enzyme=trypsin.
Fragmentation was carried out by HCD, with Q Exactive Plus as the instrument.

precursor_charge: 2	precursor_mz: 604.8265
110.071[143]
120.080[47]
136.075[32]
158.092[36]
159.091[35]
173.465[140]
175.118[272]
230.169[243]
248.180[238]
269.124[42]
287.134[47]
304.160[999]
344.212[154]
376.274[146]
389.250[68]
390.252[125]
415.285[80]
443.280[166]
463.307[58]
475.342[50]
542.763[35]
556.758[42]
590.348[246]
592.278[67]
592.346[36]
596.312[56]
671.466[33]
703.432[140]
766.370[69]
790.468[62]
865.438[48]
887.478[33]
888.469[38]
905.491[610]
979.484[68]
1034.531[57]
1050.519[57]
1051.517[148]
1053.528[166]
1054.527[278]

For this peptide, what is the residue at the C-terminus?
Arginine [R].

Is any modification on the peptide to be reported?
Yes. What should be reported: a TMT 6/10/11-plex tag on the N-terminus.

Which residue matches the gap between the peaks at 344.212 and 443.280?
Taking the difference yields 99.068, in agreement with valine (V), residue mass 99.068.

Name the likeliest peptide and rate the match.
(tmt)-NVFISDER
Assignment confidence: very strong, 99%

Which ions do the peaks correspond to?
y1 at 175.118 | y2 at 304.160 | y6 at 766.370 | y7 at 865.438 | b1 at 344.212 | b2 at 443.280 | b3 at 590.348 | b4 at 703.432 | b5 at 790.468 | b6 at 905.491 | b7 at 1034.531 | y1-NH3 at 158.092 | y2-NH3 at 287.134 | b6-H2O at 887.478 | b6-NH3 at 888.469 | a2 at 415.285 | prec-NH3^2 at 596.312 | F immonium at 120.080 | tag ion at 230.169

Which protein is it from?
Uncharacterized protein (CTHT_0036840, G0S7M3, Chaetomium thermophilum), residues 157 to 164.

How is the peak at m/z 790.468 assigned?
The signal at m/z 790.468 is annotated b5: the first 5 residues (NVFIS), charge 1+.